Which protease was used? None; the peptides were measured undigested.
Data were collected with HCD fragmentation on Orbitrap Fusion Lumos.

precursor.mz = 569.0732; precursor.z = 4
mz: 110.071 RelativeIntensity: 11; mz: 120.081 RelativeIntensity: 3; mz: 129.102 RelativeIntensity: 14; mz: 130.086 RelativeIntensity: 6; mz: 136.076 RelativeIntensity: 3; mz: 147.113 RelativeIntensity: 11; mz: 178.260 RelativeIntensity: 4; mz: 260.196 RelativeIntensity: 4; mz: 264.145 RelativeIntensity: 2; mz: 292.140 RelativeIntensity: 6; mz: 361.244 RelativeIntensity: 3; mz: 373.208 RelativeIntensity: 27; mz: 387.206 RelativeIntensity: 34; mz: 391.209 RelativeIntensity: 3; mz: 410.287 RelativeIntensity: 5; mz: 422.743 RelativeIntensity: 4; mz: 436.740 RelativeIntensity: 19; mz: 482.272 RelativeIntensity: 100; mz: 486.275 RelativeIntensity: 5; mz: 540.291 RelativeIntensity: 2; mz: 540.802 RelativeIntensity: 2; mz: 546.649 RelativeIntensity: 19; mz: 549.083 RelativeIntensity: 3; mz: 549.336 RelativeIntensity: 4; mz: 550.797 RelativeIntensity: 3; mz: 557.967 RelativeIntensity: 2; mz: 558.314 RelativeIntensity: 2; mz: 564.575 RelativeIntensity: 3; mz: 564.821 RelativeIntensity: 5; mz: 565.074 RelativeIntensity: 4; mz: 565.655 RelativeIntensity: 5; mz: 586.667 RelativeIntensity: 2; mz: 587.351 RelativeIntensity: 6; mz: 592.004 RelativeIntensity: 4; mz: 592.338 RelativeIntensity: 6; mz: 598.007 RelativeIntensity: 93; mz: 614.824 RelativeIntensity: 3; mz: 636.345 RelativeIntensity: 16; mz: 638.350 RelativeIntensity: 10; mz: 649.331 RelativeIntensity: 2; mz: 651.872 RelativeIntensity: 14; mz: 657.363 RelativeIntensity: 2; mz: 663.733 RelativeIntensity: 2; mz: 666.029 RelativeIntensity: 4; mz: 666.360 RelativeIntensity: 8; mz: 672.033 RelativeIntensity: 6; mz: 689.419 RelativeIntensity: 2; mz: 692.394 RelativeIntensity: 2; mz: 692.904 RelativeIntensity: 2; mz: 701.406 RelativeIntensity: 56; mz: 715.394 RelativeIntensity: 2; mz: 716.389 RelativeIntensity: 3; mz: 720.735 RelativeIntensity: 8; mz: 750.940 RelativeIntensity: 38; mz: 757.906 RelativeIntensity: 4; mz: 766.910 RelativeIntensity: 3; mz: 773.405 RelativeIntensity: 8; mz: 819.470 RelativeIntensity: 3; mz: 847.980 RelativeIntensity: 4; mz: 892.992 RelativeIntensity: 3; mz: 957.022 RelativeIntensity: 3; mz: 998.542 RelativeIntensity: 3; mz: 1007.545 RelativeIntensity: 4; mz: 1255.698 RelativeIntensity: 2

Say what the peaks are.
482.272 b4
598.007 y16(3+)
701.406 y12(2+)
750.940 y13(2+)
387.206 b7(2+)
436.740 b8(2+)
546.649 y14(3+)
636.345 b6
651.872 y11(2+)
129.102 y1-18
147.113 y1
110.071 immonium H
638.350 b17(3+)
720.735 y19(3+)
773.405 b7
672.033 b18(3+)
587.351 y10(2+)
292.140 int PGH
130.086 y1-17
565.655 y15(3+)
486.275 b9(2+)
564.821 p-17(4+)
260.196 y2
847.980 y15(2+)
565.074 p-17(4+)+i
1007.545 b18(2+)
550.797 b10(2+)
564.575 p-18(4+)
391.209 int PGHV
998.542 b18-18(2+)
614.824 b11(2+)
892.992 b16(2+)
361.244 y3
819.470 y14(2+)
957.022 b17(2+)
540.802 y19(4+)
689.419 y6
692.394 y12-18(2+)
557.967 b15(3+)

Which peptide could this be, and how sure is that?
1. LPRDPGHVVEQLSRSLQTLK, 0.99